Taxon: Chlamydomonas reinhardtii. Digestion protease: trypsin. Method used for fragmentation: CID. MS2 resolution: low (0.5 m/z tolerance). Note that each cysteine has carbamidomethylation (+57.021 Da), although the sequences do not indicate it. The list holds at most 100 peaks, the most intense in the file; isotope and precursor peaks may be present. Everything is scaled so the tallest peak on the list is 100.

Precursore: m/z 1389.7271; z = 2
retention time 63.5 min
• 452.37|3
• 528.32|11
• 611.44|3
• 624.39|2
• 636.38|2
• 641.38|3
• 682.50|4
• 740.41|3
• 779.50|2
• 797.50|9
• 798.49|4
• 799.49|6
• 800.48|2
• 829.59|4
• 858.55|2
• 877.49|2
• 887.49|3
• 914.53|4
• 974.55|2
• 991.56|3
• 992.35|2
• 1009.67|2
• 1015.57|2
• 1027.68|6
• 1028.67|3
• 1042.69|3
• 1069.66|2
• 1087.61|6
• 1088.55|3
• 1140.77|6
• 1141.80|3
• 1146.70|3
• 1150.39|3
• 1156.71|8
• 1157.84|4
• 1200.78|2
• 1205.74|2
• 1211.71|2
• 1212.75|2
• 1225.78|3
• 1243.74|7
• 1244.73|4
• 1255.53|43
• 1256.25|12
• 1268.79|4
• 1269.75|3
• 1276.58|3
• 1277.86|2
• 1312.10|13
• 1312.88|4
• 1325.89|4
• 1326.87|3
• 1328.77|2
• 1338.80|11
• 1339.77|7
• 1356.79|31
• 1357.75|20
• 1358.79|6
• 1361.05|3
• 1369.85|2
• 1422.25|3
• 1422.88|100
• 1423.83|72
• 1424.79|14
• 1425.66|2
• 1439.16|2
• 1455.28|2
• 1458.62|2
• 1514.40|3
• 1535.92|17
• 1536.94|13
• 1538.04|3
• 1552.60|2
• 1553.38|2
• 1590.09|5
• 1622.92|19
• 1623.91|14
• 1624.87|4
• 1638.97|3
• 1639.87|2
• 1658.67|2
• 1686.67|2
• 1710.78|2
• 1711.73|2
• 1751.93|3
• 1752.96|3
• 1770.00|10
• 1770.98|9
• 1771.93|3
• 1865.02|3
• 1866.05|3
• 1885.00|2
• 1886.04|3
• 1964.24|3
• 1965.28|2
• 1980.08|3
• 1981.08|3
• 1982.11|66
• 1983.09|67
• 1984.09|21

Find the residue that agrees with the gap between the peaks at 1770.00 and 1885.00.
Delta = 115.00; match: aspartate (D) (residue mass 115.03).

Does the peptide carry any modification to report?
Negative.

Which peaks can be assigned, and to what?
- y6, 636.38
- y7, 799.49
- y8, 914.53
- y9, 1027.68
- y10, 1140.77
- y11, 1211.71
- y12, 1268.79
- y13, 1325.89
- y14, 1422.88
- y15, 1535.92
- y16, 1622.92
- y17, 1770.00
- y18, 1885.00
- y19, 1982.11
- y24++, 1255.53
- y25++, 1312.10
- b6, 611.44
- b7, 682.50
- b8, 797.50
- b11, 1156.71
- b12, 1243.74
- b13, 1356.79
- b17, 1638.97
- b19, 1865.02
- b20, 1980.08
- b8-H2O, 779.50
- b12-H2O, 1225.78
- b13-H2O, 1338.80
- a13, 1328.77
- b8 iso1, 798.49
- y7 iso1, 800.48
- y9 iso1, 1028.67
- y10 iso1, 1141.80
- b11 iso1, 1157.84
- y11 iso1, 1212.75
- b12 iso1, 1244.73
- y12 iso1, 1269.75
- y13 iso1, 1326.87
- b13-H2O iso1, 1339.77
- b13 iso1, 1357.75
- y14 iso1, 1423.83
- y15 iso1, 1536.94
- y16 iso1, 1623.91
- b17 iso1, 1639.87
- y17 iso1, 1770.98
- b19 iso1, 1866.05
- y18 iso1, 1886.04
- b20 iso1, 1981.08
- y19 iso1, 1983.09

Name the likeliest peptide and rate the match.
GVLPIMADPDFSLPGGAILDYAIAYAK 99%

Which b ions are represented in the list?
b6, b7, b8, b11, b12, b13, b17, b19 and b20.

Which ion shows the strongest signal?
mz=1422.88; ion=y14; description=the last 14 residues (PGGAILDYAIAYAK), charge 1+

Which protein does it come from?
Pyruvate kinase (CHLRE_02g147900v5, A0A2K3E3L1), residues 514 to 540.

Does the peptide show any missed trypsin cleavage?
Zero.